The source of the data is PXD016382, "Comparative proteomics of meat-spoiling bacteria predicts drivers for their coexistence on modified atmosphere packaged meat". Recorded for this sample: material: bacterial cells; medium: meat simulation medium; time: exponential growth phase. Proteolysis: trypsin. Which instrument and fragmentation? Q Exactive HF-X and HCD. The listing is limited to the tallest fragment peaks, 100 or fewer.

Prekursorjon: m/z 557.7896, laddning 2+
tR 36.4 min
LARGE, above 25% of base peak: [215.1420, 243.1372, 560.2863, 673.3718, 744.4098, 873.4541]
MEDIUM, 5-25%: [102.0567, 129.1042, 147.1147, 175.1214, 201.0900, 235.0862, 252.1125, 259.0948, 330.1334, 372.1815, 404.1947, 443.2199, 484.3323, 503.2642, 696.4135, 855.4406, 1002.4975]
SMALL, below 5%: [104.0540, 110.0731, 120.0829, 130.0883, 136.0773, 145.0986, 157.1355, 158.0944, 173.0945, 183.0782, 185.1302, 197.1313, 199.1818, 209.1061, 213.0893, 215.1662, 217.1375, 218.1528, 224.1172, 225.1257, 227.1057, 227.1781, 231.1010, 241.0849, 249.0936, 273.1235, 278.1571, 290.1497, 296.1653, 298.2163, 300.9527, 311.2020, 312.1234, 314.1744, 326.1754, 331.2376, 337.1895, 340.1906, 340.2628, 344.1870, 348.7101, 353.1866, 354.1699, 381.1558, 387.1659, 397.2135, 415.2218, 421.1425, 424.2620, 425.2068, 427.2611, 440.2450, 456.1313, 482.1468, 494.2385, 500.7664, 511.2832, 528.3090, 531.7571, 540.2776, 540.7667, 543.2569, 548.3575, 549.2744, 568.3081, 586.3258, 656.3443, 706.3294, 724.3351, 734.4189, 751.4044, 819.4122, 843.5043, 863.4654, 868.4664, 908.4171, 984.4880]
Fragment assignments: imm E 102.06, imm M 104.05, imm H 110.07, y1-18 129.10, y1-17 130.09, y1 147.11, a2 224.12, b2-17 235.09, b2 252.11, y2 278.16, b3 381.16, b4 494.24, y8(2+) 500.77, prec-17(2+) 549.27, b6-18 706.33, b6 724.34, y6 734.42, b7-18 819.41, y7 863.47
Best hit: NHEIETLMK (0.90)
PTMs: none | Molecular formula: C47H79N13O16S | Explained intensity: 10% | Bonds covered: 7 of 8 | Organism: Carnobacterium maltaromaticum | Neutral mass: 1113.565 Da | Residues whose order the peaks leave open: E5-T6
Likely interfering peptide: M[+15.9949]TGDPDPLVR (2+), giving y1 175.12, b2 249.09, b4 421.14, y4 484.33, y6 696.41, y8 868.47